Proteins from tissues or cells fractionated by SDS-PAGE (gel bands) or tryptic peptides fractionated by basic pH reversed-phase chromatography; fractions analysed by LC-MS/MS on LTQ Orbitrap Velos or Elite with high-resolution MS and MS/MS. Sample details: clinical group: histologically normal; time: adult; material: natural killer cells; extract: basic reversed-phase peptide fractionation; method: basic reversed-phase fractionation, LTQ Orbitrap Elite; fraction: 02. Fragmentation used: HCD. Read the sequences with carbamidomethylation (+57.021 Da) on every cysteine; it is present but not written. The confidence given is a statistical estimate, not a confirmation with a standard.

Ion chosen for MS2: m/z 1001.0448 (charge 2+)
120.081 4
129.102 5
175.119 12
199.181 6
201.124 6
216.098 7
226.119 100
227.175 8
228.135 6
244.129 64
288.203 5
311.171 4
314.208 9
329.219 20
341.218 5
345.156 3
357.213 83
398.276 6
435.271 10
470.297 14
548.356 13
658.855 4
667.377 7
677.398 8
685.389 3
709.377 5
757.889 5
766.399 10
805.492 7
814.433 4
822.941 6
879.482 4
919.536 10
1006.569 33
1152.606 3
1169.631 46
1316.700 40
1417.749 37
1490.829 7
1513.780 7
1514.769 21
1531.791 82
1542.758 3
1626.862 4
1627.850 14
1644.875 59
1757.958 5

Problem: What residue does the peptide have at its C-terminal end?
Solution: The residue is arginine (R).

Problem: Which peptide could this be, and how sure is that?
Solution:
  [Carbamyl]-SLIINTFYSNKEIFLR, 99%

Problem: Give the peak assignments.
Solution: 226.119 -> b2-H2O | 357.213 -> b3 | 1531.791 -> y12 | 244.129 -> b2 | 1644.875 -> y13 | 1169.631 -> y9 | 1316.700 -> y10 | 1417.749 -> y11 | 1006.569 -> y8 | 1514.769 -> y12-NH3 | 329.219 -> a3 | 1627.850 -> y13-NH3 | 470.297 -> b4 | 548.356 -> y4 | 175.119 -> y1 | 766.399 -> y12²⁺ | 919.536 -> y7 | 435.271 -> y3 | 677.398 -> y5 | 227.175 -> internal LI | 667.377 -> b6-H2O | 216.098 -> internal NT | 1513.780 -> y12-H2O | 805.492 -> y6 | 199.181 -> internal LI-CO | 822.941 -> y13²⁺ | 228.135 -> internal IN | 288.203 -> y2 | 709.377 -> y11²⁺ | 757.889 -> y12-NH3²⁺ | 1757.958 -> y14 | 341.218 -> internal IIN | 658.855 -> y10²⁺ | 120.081 -> immonium F | 879.482 -> y14²⁺ | 1626.862 -> y13-H2O | 1152.606 -> y9-NH3 | 685.389 -> b6

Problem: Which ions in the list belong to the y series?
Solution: y1, y2, y3, y4, y5, y6, y7, y8, y9, y10, y11, y12, y13 and y14.

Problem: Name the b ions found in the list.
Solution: b2, b3, b4 and b6.

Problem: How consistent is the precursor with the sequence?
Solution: Calculated m/z: 1001.0438; error: +1.0 ppm.